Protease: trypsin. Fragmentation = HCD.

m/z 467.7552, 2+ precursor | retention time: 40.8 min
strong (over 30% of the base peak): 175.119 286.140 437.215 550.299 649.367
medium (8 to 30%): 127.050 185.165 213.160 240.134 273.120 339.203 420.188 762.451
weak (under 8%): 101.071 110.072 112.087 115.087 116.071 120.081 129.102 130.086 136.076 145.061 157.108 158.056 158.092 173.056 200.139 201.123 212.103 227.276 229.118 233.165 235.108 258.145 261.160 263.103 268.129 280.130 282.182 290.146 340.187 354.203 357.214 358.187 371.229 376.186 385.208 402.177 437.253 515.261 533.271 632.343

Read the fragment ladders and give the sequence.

The 2+ precursor ion, m/z 467.7552, has neutral mass 933.496 Da.

y series, reading in from the C-terminus, initial value water plus a proton (19.018):
y1 175.119: +156.101 = R
y2 290.146: +115.027 = D
y3 437.215: +147.069 = F
y4 550.299: +113.084 = L/I
y5 649.367: +99.068 = V
y6 762.451: +113.084 = L/I
From the last y ion to the intact peptide (MH+): 172.05 = possibly D + G (order not shown)

Stepping through the b ions from the N-terminus, beginning from a proton (1.007):
b2 173.056: +172.049 = possibly D + G (order not shown)
b3 286.140: +113.084 = L/I
b4 385.208: +99.068 = V

The steps fix [172.049 Da]LVLFDR, where a mass stands for residues that they leave open. L stands for leucine or isoleucine, which have the same mass.

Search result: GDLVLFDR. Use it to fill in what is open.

GD accounts for the 172.049 gap (calc. 172.048).
The peptide's calculated mass is 933.492 Da.

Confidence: 0.99
Peaks accounted for:
112.087	imm. R-NH3
120.081	imm. F
145.061	a2
157.108	y1-H2O
158.092	y1-NH3
173.056	b2
175.119	y1
185.165	internal LV-CO
201.123	internal DL-CO
213.160	internal LV
229.118	internal DL
233.165	internal LF-CO
235.108	internal FD-CO
258.145	a3
261.160	internal LF
263.103	internal FD
268.129	b3-H2O
273.120	y2-NH3
286.140	b3
290.146	y2
357.214	a4
376.186	internal LFD
385.208	b4
420.188	y3-NH3
437.215	y3
533.271	y4-NH3
550.299	y4
632.343	y5-NH3
649.367	y5
762.451	y6